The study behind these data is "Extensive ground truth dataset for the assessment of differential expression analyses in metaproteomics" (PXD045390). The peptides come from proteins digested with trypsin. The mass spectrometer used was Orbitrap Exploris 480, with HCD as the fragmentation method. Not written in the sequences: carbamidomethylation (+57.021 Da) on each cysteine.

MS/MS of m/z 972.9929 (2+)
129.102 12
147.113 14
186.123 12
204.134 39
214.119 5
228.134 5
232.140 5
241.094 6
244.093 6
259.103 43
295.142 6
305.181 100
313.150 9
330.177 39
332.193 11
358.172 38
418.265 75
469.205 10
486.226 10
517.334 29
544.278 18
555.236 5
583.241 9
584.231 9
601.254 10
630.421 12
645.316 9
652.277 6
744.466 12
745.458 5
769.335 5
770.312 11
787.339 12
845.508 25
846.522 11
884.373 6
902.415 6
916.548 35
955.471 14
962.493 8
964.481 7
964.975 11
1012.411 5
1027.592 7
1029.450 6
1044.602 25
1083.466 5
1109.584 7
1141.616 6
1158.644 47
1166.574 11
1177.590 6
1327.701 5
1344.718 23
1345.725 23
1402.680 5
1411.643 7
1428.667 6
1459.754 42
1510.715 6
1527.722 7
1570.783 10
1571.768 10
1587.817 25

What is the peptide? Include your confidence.
GSNVQDWNQATNLVITGK
Conf.: 0.99
Also possible: none

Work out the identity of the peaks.
129.102 (y1-H2O) | 147.113 (y1) | 186.123 (y2-H2O) | 204.134 (y2) | 214.119 (internal-NV) | 228.134 (internal-VQ) | 241.094 (b3-H2O) | 244.093 (internal-QD) | 259.103 (b3) | 305.181 (y3) | 330.177 (a4) | 358.172 (b4) | 418.265 (y4) | 469.205 (b5-NH3) | 486.226 (b5) | 517.334 (y5) | 583.241 (b6-H2O) | 584.231 (b6-NH3) | 601.254 (b6) | 630.421 (y6) | 744.466 (y7) | 769.335 (b7-H2O) | 770.312 (b7-NH3) | 787.339 (b7) | 845.508 (y8) | 916.548 (y9) | 964.481 (precursor-NH3 2+) | 964.975 (precursor-NH3 2+ M+1) | 1012.411 (b9-NH3) | 1027.592 (y10-NH3) | 1029.450 (b9) | 1044.602 (y10) | 1141.616 (y11-NH3) | 1158.644 (y11) | 1327.701 (y12-NH3) | 1344.718 (y12) | 1345.725 (y12 M+1) | 1411.643 (b13-NH3) | 1428.667 (b13) | 1459.754 (y13) | 1527.722 (b14) | 1570.783 (y14-NH3) | 1587.817 (y14)

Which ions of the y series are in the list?
y1, y2, y3, y4, y5, y6, y7, y8, y9, y10, y11, y12, y13 and y14.

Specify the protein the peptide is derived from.
Probable sugar-binding periplasmic protein (RL2796, Q1MFI8, Rhizobium johnstonii), residues 240 to 257 (shared; other genes: 11).

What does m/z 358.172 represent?
m/z 358.172: b4, the first 4 residues (GSNV), charge 1+.

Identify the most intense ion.
At m/z 305.181: y3, corresponding to the last 3 residues (TGK), charge 1+.